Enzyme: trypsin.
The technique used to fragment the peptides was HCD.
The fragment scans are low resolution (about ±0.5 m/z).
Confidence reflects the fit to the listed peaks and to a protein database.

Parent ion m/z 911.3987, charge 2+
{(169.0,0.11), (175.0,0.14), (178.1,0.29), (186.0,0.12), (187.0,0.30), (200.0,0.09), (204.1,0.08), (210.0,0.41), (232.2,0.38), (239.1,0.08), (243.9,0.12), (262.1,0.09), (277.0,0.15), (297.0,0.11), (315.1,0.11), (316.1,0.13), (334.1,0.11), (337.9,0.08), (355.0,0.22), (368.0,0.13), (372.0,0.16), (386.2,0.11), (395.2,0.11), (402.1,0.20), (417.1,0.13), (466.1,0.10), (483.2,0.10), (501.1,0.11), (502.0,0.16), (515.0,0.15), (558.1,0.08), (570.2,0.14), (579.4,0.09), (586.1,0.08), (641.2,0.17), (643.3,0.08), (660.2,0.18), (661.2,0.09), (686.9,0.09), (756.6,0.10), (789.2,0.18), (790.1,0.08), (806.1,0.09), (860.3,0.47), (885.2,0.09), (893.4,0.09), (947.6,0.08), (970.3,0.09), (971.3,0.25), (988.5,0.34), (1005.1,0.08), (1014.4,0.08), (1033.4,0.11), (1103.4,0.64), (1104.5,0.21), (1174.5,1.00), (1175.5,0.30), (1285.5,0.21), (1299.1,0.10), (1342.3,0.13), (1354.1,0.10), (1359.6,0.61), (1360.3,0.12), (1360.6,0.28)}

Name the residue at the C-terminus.
R = arginine.

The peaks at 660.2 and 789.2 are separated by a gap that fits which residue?
The gap comes to 129.0. The residue that fits is glutamate (E), residue mass 129.0.

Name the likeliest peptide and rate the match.
EGFEGQADQAEEEAVGR [firm]

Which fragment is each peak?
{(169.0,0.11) b2-H2O, (175.0,0.14) y1, (178.1,0.29) unassigned, (186.0,0.12) unassigned, (187.0,0.30) b2, (200.0,0.09) unassigned, (204.1,0.08) unassigned, (210.0,0.41) unassigned, (232.2,0.38) y2, (239.1,0.08) unassigned, (243.9,0.12) unassigned, (262.1,0.09) unassigned, (277.0,0.15) unassigned, (297.0,0.11) unassigned, (315.1,0.11) unassigned, (316.1,0.13) b3-H2O, (334.1,0.11) b3, (337.9,0.08) unassigned, (355.0,0.22) unassigned, (368.0,0.13) unassigned, (372.0,0.16) unassigned, (386.2,0.11) unassigned, (395.2,0.11) unassigned, (402.1,0.20) y4, (417.1,0.13) unassigned, (466.1,0.10) unassigned, (483.2,0.10) unassigned, (501.1,0.11) unassigned, (502.0,0.16) unassigned, (515.0,0.15) unassigned, (558.1,0.08) unassigned, (570.2,0.14) unassigned, (579.4,0.09) unassigned, (586.1,0.08) unassigned, (641.2,0.17) unassigned, (643.3,0.08) unassigned, (660.2,0.18) y6, (661.2,0.09) y6 M+1, (686.9,0.09) unassigned, (756.6,0.10) unassigned, (789.2,0.18) y7, (790.1,0.08) y7 M+1, (806.1,0.09) unassigned, (860.3,0.47) y8, (885.2,0.09) unassigned, (893.4,0.09) unassigned, (947.6,0.08) unassigned, (970.3,0.09) unassigned, (971.3,0.25) unassigned, (988.5,0.34) y9, (1005.1,0.08) unassigned, (1014.4,0.08) unassigned, (1033.4,0.11) b10, (1103.4,0.64) y10, (1104.5,0.21) y10 M+1, (1174.5,1.00) y11, (1175.5,0.30) y11 M+1, (1285.5,0.21) y12-NH3, (1299.1,0.10) unassigned, (1342.3,0.13) unassigned, (1354.1,0.10) unassigned, (1359.6,0.61) y13, (1360.3,0.12) unassigned, (1360.6,0.28) unassigned}

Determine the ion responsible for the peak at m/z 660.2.
m/z 660.2 is identified as y6, representing the last 6 residues (EEAVGR), charge 1+.

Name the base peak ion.
m/z 1174.5 = y11; the last 11 residues (ADQAEEEAVGR), charge 1+.

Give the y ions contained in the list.
y1, y2, y4, y6, y7, y8, y9, y10, y11 and y13.

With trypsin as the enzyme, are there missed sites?
None present.